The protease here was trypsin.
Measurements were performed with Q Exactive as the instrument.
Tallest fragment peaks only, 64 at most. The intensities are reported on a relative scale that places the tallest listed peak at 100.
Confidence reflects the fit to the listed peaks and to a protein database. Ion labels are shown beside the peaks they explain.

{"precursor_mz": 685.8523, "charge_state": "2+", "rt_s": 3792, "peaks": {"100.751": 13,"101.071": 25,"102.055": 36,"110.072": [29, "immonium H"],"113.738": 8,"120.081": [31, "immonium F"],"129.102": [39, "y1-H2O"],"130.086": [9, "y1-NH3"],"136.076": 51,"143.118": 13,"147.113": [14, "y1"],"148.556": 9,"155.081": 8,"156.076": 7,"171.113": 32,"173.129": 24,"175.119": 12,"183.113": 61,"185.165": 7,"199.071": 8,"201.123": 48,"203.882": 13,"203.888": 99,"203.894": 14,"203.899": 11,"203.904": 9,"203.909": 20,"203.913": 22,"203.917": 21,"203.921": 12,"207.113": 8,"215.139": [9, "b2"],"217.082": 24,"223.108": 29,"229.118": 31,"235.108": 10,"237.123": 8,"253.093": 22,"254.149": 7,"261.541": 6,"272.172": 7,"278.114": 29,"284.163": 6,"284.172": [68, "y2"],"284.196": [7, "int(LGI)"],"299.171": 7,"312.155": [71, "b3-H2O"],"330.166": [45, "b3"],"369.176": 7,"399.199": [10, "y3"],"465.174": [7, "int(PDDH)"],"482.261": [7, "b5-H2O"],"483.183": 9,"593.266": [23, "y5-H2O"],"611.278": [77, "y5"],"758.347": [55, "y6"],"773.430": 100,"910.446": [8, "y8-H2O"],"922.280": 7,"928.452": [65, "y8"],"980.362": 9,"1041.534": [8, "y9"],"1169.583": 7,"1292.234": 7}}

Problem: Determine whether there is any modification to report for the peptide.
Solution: No, nothing to report.

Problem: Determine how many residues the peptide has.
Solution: It contains 12 residues.

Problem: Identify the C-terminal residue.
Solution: Residue: lysine (K).

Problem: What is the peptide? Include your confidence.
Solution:
- ITDLGIFPDDHK	0.99

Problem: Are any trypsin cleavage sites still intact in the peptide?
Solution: No missed sites.

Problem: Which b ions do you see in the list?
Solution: b2 and b3.